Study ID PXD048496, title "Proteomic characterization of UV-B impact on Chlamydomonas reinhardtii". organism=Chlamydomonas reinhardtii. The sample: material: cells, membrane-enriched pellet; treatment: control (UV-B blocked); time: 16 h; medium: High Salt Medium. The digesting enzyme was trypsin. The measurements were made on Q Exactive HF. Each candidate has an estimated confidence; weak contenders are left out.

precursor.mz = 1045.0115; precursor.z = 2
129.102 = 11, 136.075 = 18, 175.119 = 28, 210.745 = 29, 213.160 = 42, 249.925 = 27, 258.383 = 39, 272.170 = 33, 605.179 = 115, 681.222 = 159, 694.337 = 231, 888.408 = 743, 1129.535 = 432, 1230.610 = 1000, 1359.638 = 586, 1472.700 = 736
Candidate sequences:
1. VLM(ox)QELETQLGHGWFER: 99%
PTMs: oxidation on M3
Chemical formula: C93H141N25O28S
Calculated monoisotopic mass: 2088.0099 Da
Share of listed intensity explained: 90%
Bond coverage: 8 of 16
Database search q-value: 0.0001
Order not fixed by the main ion series: V1-L2, M3-E5, Q9-L10, G11-H12, G13-E16
Fragment ions:
129.102 = 11 unknown, 136.075 = 18 unknown, 175.119 = 28 y1, 210.745 = 29 unknown, 213.160 = 42 b2, 249.925 = 27 unknown, 258.383 = 39 unknown, 272.170 = 33 unknown, 605.179 = 115 unknown, 681.222 = 159 unknown, 694.337 = 231 y5, 888.408 = 743 y7, 1129.535 = 432 y9, 1230.610 = 1000 y10, 1359.638 = 586 y11, 1472.700 = 736 y12